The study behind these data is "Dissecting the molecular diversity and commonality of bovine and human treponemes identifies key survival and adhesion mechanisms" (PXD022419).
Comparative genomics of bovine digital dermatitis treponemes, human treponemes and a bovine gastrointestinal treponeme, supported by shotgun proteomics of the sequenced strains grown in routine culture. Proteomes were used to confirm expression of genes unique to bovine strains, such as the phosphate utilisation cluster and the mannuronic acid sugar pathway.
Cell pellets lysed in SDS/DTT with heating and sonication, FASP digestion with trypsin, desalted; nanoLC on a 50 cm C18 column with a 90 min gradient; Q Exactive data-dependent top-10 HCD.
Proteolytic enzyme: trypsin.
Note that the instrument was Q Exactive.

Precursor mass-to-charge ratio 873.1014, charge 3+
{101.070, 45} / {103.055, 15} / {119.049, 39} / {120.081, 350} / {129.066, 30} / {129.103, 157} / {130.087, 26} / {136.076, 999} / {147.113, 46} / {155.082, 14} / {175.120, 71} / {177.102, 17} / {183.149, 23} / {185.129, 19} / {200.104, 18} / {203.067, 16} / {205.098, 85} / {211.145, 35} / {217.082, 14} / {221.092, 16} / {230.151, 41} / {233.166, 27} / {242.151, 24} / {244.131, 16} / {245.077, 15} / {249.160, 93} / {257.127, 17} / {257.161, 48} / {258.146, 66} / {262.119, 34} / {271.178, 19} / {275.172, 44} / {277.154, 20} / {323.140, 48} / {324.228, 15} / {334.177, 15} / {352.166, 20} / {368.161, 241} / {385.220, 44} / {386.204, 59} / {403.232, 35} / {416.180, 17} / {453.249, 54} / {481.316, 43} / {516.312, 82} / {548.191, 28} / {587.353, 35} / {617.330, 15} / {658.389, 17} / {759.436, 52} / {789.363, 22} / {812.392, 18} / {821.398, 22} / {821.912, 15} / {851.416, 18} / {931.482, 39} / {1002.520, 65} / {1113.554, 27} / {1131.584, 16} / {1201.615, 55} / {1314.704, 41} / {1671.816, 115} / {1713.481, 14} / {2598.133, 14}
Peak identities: {"y1 +K": 147.113, "y2 +Q": 275.172, "y3 +Q": 403.232, "y4 +L": 516.312, "y5 +A": 587.353, "y6 +A": 658.389, "y7 +T": 759.436, "y9 +GD": 931.482, "y10 +A": 1002.520, "y12 +AQ": 1201.615, "y13 +L": 1314.704, "b2 +FG": 205.098, "b3 +Y": 368.161, "y1-H2O": 129.103, "y1-NH3": 130.087, "y2-H2O": 257.161, "y2-NH3": 258.146, "y3-H2O": 385.220, "y3-NH3": 386.204, "y11-NH3": 1113.554, "a2": 177.102, "int(AG)": 129.066, "int(LA)": 185.129, "int(AQ)": 200.104, "int(SD)": 203.067, "int(DT)": 217.082, "int(GY)": 221.092, "int(TK)": 230.151, "int(LQ)": 242.151, "int(TAA)": 244.131, "int(DE)": 245.077, "int(YI-CO)": 249.160, "int(QQ)": 257.127, "int(YI)": 277.154, "int(GYI)": 334.177, "imm Q": 101.070, "imm F": 120.081, "imm Y": 136.076}
Proposed peptides:
* FGYIFSDEDTKLAQAGDTAALQQK - 99%
Modified residues: none | Formula: C116H177N29O40 | Cleavages seen: 13 of 23 | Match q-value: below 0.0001 | Observed mass: 2616.282 Da | Order not fixed by the main ion series: F1-G2, I4-K11, A13-Q14, G16-D17